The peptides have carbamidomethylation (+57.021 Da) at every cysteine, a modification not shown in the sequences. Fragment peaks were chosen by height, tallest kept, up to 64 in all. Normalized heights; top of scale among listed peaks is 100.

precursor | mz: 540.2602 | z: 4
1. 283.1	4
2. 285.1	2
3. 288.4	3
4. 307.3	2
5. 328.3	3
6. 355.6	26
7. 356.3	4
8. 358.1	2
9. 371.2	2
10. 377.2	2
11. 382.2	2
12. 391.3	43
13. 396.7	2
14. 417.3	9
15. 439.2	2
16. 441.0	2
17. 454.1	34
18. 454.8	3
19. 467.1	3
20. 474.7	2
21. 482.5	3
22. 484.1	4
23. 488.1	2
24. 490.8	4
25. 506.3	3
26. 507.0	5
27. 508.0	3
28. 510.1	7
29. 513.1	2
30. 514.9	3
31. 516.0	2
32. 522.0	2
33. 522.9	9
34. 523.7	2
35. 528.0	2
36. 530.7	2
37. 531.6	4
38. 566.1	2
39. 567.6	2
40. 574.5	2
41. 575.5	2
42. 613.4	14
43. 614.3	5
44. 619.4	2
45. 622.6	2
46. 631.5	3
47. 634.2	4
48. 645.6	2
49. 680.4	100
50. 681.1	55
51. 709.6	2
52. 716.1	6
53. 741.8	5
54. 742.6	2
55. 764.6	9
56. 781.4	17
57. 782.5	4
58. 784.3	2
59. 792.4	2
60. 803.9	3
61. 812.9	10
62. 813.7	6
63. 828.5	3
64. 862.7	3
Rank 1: EESREPAPES(+79.97)PKPAGVEIR - 0.98
Elemental formula: C88H145N26O35P | Monoisotopic mass: 2157.0103 Da | Precursor mass error: +0.6 ppm | Intensity explained: 47% | Protein match: Dihydropyrimidinase-like 3 (Dpysl3, E9PWE8) | Position in protein: 92-110 | Order not fixed by the main ion series: E1-E5, P6-A7, P8-V16, E17-R19
Assigned peaks: b(6)-H2O^2 = 355.6; y(3) = 417.3; y(12)^3 = 454.1; b(5)-H2O = 613.4; y(12)^2 = 680.4; y(14)^2 = 764.6; b(7)-H2O = 781.4; b(7)-H2O+i = 782.5; b(15)-H2O^2 = 812.9

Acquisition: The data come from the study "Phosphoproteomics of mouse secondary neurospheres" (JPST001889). The material is from Mus musculus. Proteins extracted from secondary neurospheres, digested, phosphopeptides enriched by HAMMOC (hydroxy acid-modified metal oxide chromatography), label-free nanoLC-MS/MS on LTQ Orbitrap, Mascot search, phosphopeptide peak areas clustered. Recorded for this sample: material: secondary neurospheres (neural stem cells). The proteins had been digested by trypsin. Instrument: LTQ Orbitrap. Expect fragment mass errors of up to 0.5 m/z.